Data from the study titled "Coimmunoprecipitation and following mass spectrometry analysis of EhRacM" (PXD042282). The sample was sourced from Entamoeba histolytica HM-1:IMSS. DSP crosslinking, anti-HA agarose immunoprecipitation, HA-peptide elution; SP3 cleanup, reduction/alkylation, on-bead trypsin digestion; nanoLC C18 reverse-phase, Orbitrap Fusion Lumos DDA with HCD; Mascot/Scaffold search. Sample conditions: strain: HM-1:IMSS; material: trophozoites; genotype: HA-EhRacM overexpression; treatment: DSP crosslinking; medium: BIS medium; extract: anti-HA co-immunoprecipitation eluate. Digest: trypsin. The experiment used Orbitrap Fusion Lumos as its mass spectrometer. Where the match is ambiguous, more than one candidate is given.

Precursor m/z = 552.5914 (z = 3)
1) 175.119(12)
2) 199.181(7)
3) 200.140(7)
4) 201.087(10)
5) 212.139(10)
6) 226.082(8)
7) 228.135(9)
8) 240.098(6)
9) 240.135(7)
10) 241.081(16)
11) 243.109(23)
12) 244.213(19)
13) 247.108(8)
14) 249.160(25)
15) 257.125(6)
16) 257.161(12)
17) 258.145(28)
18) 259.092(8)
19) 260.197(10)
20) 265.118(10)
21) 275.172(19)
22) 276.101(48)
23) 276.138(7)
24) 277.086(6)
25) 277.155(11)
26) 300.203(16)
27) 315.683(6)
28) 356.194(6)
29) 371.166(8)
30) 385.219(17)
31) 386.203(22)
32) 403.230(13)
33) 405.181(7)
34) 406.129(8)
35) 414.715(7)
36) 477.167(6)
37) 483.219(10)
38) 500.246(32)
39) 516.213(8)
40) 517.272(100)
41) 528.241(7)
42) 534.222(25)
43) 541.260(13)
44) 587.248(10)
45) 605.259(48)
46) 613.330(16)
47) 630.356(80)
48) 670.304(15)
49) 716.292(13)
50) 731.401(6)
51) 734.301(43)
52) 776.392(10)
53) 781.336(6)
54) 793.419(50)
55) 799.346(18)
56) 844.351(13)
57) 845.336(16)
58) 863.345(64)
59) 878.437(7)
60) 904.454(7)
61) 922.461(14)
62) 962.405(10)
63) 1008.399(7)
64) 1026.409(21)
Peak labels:
200.14,int. LN-CO
201.09,int. EA
212.14,b2-CH4SO
228.14,int. LN
241.08,int. EE-H2O
243.11,int. NQ
249.16,int. YL-CO
257.13,int. QQ
257.16,y2-H2O
258.15,y2-NH3
259.09,int. EE
275.17,y2
276.14,b2
277.09,int. M(+15.99)E
277.16,int. YL
315.68,y5^2
356.19,int. LNQ
371.17,int. NQQ
385.22,y3-H2O
386.20,y3-NH3
403.23,y3
405.18,b3
406.13,int. M(+15.99)EE
477.17,int. M(+15.99)EEA
500.25,y4-NH3
516.21,b4-H2O
517.27,y4
534.22,b4
541.26,b5-CH4SO
587.25,b5-H2O
605.26,b5
613.33,y5-NH3
630.36,y5
670.30,b6-CH4SO
716.29,b6-H2O
734.30,b6
776.39,y6-NH3
793.42,y6
799.35,b7-CH4SO
845.34,b7-H2O
863.35,b7
904.45,y7-H2O
922.46,y7
962.41,b8-CH4SO
1008.40,b8-H2O
1026.41,b8
Interpretation: KM(+15.99)EEAEEYLNQQK 99%
Formula: C69H110N18O27S
Matched intensity: 81%
Bonds covered: 10 of 12
Residues the ladder does not order: K1-M2, Q12-K13